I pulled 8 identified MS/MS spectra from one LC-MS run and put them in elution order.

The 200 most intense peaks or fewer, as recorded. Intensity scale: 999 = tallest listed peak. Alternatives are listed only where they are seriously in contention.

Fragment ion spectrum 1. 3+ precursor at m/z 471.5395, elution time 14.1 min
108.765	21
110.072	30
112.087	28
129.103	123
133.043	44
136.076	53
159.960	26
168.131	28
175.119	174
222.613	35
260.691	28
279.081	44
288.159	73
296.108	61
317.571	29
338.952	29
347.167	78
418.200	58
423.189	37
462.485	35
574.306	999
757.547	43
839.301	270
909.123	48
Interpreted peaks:
  175.119 y1 +R
  347.167 y3 +GD
  574.306 y5 +AR
  839.301 b6
  133.043 a1
  296.108 a2
  112.087 imm R-NH3
  136.076 imm Y
Top candidate: C[Carbamidomethyl]YRDEDARGDR
Certainty: good
Monoisotopic mass: 1411.5899 Da | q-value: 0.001 | Stretches of unproven order: C1-D6, A7-R8, G9-D10

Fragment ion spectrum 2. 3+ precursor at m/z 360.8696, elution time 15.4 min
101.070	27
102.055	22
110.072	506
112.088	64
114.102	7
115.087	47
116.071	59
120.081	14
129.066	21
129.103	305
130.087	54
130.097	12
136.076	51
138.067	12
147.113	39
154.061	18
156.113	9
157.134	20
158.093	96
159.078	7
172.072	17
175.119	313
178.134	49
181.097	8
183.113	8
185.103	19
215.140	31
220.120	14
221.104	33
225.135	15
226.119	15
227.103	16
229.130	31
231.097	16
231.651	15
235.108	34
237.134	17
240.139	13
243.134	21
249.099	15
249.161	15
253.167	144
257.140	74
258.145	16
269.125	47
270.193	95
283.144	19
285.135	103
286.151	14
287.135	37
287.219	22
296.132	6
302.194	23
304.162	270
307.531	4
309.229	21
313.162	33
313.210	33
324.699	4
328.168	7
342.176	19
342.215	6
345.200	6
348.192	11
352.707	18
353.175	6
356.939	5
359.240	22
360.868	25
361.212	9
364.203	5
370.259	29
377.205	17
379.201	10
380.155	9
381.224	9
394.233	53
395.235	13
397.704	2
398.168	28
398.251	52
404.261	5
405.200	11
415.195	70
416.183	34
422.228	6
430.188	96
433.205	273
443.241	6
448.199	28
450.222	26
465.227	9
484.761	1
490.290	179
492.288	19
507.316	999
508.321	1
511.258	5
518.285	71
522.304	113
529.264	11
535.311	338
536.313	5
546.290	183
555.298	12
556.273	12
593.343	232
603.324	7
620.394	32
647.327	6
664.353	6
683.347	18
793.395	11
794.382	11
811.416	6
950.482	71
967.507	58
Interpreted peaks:
  175.119 y1 +R
  304.162 y2 +E
  433.205 y3 +E
  546.290 y4 +L
  683.347 y5 +H
  342.176 y5 2+
  967.507 y7 +RQ
  270.193 b2 +IR
  398.251 b3 +Q
  535.311 b4 +H
  324.699 b5 2+ +L
  158.093 y1-NH3
  286.151 y2-H2O
  287.135 y2-NH3
  415.195 y3-H2O
  416.183 y3-NH3
  529.264 y4-NH3
  793.395 y6-H2O
  794.382 y6-NH3
  950.482 y7-NH3
  253.167 b2-NH3
  381.224 b3-NH3
  518.285 b4-NH3
  370.259 a3
  507.316 a4
  360.868 precursor 3+
  215.140 int LE-CO
  243.134 int LE
  422.228 int RQH
  101.070 imm Q
  102.055 imm E
  110.072 imm H
  112.088 imm R-NH3
  508.321 a4 isotope
  536.313 b4 isotope
Top candidate: IRQHLEER
Certainty: firm
Monoisotopic mass: 1079.5836 Da | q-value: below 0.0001 | Stretches of unproven order: none

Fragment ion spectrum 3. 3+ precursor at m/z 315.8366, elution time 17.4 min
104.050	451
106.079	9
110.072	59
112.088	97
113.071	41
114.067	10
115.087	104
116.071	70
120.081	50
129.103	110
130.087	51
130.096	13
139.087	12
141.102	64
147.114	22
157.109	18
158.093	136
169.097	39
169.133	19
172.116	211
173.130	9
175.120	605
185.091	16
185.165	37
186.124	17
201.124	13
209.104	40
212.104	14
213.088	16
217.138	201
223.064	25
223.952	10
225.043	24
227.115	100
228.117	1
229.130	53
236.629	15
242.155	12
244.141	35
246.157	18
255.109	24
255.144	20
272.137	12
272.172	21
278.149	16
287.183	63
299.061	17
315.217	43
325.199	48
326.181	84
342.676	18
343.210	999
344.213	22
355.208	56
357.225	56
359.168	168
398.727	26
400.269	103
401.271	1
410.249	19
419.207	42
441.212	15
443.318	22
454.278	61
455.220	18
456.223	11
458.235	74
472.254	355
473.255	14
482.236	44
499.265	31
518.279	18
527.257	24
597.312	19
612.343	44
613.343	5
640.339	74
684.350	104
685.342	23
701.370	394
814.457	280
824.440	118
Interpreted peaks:
  175.120 y1 +R
  246.157 y2 +A
  343.210 y3 +P
  458.235 y4 +D
  701.370 y6 +SR
  814.457 y7 +L
  157.109 y1-H2O
  158.093 y1-NH3
  229.130 y2-NH3
  325.199 y3-H2O
  326.181 y3-NH3
  441.212 y4-NH3
  597.312 y5-NH3
  684.350 y6-NH3
  342.676 y6-NH3 2+
  398.727 y7-H2O 2+
  217.138 a2
  473.255 precursor 2+
  141.102 int PA-CO
  169.097 int PA
  173.130 int LS-CO
  185.091 int DP-CO
  201.124 int LS
  213.088 int DP
  244.141 int SR
  272.137 int RD
  357.225 int LSR
  359.168 int SRD
  456.223 int SRDP
  472.254 int LSRD
  112.088 imm R-NH3
  344.213 y3 isotope
Top candidate: MLSRDPAR
Certainty: firm
Monoisotopic mass: 944.4862 Da | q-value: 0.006 | Stretches of unproven order: S3-R4

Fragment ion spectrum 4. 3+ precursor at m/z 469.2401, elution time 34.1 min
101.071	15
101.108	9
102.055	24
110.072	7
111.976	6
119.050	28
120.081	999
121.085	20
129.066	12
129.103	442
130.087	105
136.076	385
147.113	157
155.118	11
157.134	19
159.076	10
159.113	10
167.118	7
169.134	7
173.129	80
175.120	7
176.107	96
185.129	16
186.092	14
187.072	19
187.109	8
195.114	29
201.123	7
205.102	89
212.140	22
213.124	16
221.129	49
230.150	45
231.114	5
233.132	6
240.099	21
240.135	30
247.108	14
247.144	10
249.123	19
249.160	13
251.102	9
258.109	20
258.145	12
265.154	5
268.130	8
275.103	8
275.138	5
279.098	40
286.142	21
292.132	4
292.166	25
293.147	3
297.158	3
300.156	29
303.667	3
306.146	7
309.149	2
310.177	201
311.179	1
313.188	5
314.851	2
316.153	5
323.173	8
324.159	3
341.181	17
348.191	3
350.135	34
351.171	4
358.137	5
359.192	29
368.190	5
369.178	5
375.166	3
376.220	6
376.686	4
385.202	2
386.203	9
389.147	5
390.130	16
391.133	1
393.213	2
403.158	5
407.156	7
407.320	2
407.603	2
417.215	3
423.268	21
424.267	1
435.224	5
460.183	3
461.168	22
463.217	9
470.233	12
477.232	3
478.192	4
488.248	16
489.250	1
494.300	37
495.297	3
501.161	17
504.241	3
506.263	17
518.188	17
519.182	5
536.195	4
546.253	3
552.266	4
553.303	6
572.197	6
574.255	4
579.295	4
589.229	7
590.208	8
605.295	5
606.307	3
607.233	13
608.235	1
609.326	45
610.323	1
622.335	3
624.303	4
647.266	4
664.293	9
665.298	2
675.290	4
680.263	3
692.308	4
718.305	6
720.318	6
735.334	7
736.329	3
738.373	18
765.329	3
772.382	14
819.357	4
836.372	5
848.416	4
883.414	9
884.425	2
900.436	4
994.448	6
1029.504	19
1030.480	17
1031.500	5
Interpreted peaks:
  147.113 y1 +K
  310.177 y2 +Y
  423.268 y3 +I
  494.300 y4 +A
  609.326 y5 +D
  772.382 y6 +Y
  900.436 y7 +Q
  1029.504 y8 +E
  579.295 y9 2+ +K
  249.123 b2 +FT
  506.263 b4 +KE
  129.103 y1-H2O
  130.087 y1-NH3
  292.166 y2-H2O
  293.147 y2-NH3
  883.414 y7-NH3
  231.114 b2-H2O
  488.248 b4-H2O
  309.149 b5-NH3 2+
  221.129 a2
  157.134 int AI-CO
  159.076 int DA-CO
  185.129 int AI
  187.072 int DA
  212.140 int TK-H2O
  230.150 int TK
  240.099 int EQ-H2O
  240.135 int KE-H2O
  251.102 int YD-CO
  258.109 int EQ
  258.145 int KE
  279.098 int YD
  292.132 int QY
  300.156 int DAI
  341.181 int TKE-H2O
  348.191 int AIY
  350.135 int YDA
  359.192 int TKE
  386.203 int KEQ
  407.156 int QYD
  463.217 int YDAI
  478.192 int QYDA
  101.071 imm Q
  101.108 imm K
  102.055 imm E
  120.081 imm F
  136.076 imm Y
  121.085 imm F isotope
  311.179 y2 isotope
  424.267 y3 isotope
  489.250 b4-H2O isotope
  884.425 y7-NH3 isotope
Top candidate: FTKEQYDAIYK
Certainty: firm
Monoisotopic mass: 1404.6925 Da | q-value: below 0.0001 | Stretches of unproven order: F1-T2

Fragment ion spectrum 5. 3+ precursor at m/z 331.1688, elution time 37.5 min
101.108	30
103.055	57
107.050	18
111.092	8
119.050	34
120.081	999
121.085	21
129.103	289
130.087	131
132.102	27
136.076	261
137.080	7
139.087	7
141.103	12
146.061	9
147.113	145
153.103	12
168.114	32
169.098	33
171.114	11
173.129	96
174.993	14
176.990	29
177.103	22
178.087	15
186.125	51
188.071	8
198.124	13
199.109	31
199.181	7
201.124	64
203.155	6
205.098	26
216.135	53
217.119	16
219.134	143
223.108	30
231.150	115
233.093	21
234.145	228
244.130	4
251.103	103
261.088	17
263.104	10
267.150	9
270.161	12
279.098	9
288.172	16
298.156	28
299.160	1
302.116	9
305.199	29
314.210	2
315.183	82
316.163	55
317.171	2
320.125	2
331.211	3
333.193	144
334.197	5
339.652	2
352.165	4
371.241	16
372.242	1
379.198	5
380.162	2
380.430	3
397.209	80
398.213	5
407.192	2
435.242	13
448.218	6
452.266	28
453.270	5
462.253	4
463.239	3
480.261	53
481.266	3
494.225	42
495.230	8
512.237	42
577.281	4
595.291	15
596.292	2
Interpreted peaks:
  147.113 y1 +K
  234.145 y2 +S
  397.209 y3 +Y
  199.109 y3 2+
  512.237 y4 +D
  186.125 b2 +KG
  333.193 b3 +F
  480.261 b4 +F
  595.291 b5 +D
  129.103 y1-H2O
  130.087 y1-NH3
  216.135 y2-H2O
  217.119 y2-NH3
  379.198 y3-H2O
  494.225 y4-H2O
  168.114 b2-H2O
  169.098 b2-NH3
  315.183 b3-H2O
  316.163 b3-NH3
  462.253 b4-H2O
  463.239 b4-NH3
  577.281 b5-H2O
  101.108 a1
  305.199 a3
  452.266 a4
  177.103 int GF-CO
  205.098 int GF
  223.108 int YS-CO
  233.093 int YS-H2O
  251.103 int YS
  263.104 int FD
  279.098 int DY
  352.165 int GFF
  120.081 imm F
  136.076 imm Y
  121.085 imm F isotope
  137.080 imm Y isotope
  334.197 b3 isotope
  398.213 y3 isotope
  453.270 a4 isotope
  481.266 b4 isotope
  495.230 y4-H2O isotope
  596.292 b5 isotope
Top candidate: KGFFDYSK
Certainty: firm
Monoisotopic mass: 990.4811 Da | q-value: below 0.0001 | Stretches of unproven order: K1-G2

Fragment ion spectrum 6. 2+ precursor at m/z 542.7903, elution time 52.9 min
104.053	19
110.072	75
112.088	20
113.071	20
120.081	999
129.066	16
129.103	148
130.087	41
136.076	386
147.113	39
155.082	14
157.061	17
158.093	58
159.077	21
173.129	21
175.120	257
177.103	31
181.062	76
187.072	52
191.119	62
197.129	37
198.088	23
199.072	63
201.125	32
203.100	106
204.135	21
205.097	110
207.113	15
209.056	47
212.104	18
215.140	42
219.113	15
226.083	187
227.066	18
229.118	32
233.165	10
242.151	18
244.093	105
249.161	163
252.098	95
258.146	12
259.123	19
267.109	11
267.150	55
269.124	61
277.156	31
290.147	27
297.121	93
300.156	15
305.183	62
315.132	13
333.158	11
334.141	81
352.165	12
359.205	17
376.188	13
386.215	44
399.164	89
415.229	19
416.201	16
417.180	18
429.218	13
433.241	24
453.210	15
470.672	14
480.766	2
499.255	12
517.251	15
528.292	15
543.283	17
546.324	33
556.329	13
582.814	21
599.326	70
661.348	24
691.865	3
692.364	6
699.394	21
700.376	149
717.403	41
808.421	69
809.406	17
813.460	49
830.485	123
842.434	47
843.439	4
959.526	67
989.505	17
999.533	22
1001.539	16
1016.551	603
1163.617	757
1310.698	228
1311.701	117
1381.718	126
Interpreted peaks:
  147.113 y1 +K
  204.135 y2 +G
  305.183 y3 +T
  433.241 y4 +Q
  546.324 y5 +I
  661.348 y6 +D
  808.421 y7 +F
  277.156 b2 +YL
  129.103 y1-H2O
  130.087 y1-NH3
  415.229 y4-H2O
  249.161 a2
  376.188 int LFD
  120.081 imm F
  136.076 imm Y
Top candidate: YLFDIQTGK
Certainty: firm
Monoisotopic mass: 1083.5601 Da | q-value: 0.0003 | Stretches of unproven order: Y1-L2
Further peaks fit a co-eluting peptide: ENAFFGEITAVRDR, 3+, precursor 542.28. Ions: y1 175.120, b2 244.093, y2 290.147, b3 315.132, y6 717.403, y7 830.485, y8 959.526, y9 1016.551, y10 1163.617, y12 1381.718

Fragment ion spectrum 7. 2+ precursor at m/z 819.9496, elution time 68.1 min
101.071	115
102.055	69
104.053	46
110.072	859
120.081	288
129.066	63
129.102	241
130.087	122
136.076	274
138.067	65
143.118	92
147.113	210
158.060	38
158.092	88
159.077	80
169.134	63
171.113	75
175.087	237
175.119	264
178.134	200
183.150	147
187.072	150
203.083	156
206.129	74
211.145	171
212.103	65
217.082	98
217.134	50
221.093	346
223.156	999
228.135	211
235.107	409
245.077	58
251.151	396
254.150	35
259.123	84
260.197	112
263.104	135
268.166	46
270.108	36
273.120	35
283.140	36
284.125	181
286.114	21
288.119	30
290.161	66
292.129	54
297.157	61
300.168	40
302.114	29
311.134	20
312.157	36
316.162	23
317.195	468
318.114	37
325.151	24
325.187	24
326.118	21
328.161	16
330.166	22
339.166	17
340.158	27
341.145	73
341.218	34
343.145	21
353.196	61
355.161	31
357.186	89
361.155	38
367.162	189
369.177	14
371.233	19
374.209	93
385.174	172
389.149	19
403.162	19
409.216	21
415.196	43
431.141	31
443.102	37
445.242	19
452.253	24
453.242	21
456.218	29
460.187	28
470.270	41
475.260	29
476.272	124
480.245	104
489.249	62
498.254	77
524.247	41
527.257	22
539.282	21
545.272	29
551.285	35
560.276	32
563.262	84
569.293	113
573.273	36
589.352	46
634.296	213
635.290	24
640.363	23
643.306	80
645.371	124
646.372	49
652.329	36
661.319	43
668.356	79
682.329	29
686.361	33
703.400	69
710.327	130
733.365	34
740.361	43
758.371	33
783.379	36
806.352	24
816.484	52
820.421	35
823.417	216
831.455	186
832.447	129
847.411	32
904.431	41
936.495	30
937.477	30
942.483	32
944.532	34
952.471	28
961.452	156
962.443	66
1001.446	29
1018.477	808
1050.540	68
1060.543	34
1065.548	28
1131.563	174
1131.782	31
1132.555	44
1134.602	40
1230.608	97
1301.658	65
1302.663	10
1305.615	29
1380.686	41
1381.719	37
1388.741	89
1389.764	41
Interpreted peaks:
  147.113 y1 +K
  260.197 y2 +L
  476.272 y4 +SE
  589.352 y5 +L
  703.400 y6 +N
  816.484 y7 +L
  1388.741 y12
  251.151 b2 +HI
  409.216 b4 +GT
  524.247 b5 +D
  710.327 b6 +W
  823.417 b7 +I
  936.495 b8 +L
  1050.540 b9 +N
  129.102 y1-H2O
  130.087 y1-NH3
  371.233 y3-H2O
  290.161 b3-H2O
  223.156 a2
  682.329 a6
  312.157 int LSE-H2O
  330.166 int LSE
  341.218 int ILN
  403.162 int TDW
  415.196 int DWI
  102.055 imm E
  110.072 imm H
Top candidate: HIGTDWILNLSELK
Certainty: firm
Monoisotopic mass: 1637.8777 Da | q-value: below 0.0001 | Stretches of unproven order: H1-I2, G3-T4, S11-E12
Further peaks fit a co-eluting peptide: ADTPLYPADTIAVIGGGNVAMDAAR, 3+, precursor 820.42. Ions: y1 175.119, b2 187.072, b3 288.119, y3 317.195, b4 385.174, b5 498.254, y5 563.262, y6 634.296, b6 661.319, y7 733.365, b7 758.371, y8 847.411, y9 904.431, y10 961.452, y11 1018.477, y12 1131.563, y14 1301.658

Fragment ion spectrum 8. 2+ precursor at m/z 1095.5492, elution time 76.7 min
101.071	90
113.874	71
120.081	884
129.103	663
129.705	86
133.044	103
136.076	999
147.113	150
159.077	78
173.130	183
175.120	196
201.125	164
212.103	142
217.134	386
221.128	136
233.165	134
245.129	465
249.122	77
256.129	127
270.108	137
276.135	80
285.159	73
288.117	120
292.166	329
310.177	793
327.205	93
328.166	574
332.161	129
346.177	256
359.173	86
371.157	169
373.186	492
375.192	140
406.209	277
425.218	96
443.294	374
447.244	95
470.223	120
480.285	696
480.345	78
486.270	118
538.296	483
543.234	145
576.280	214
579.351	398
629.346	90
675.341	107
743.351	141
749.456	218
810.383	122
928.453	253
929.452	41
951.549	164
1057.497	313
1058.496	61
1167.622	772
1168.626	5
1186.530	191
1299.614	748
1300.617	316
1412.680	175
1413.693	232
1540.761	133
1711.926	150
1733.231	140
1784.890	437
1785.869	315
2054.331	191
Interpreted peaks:
  175.120 y1 +R
  425.218 y3 +SY
  538.296 y4 +I
  928.453 y8
  1057.497 y9 +E
  1186.530 y10 +E
  1299.614 y11 +L
  1412.680 y12 +I
  1540.761 y13 +Q
  1784.890 y15 +PF
  292.166 b2 +YK
  406.209 b3 +N
  276.135 int GAF
  359.173 int NPF
  373.186 int PFQ
  486.270 int PFQI
  101.071 imm Q
  120.081 imm F
  136.076 imm Y
  929.452 y8 isotope
  1058.496 y9 isotope
  1300.617 y11 isotope
  1413.693 y12 isotope
Top candidate: YKNPFQILEEGAFDISYR
Certainty: firm
Monoisotopic mass: 2189.0793 Da | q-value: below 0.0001 | Stretches of unproven order: Y1-K2, P4-F5, G11-D14, S16-Y17

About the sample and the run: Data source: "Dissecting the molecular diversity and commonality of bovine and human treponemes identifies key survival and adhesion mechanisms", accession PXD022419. Sample conditions: material: cell pellet. Digestion enzyme: trypsin. Which instrument? Q Exactive.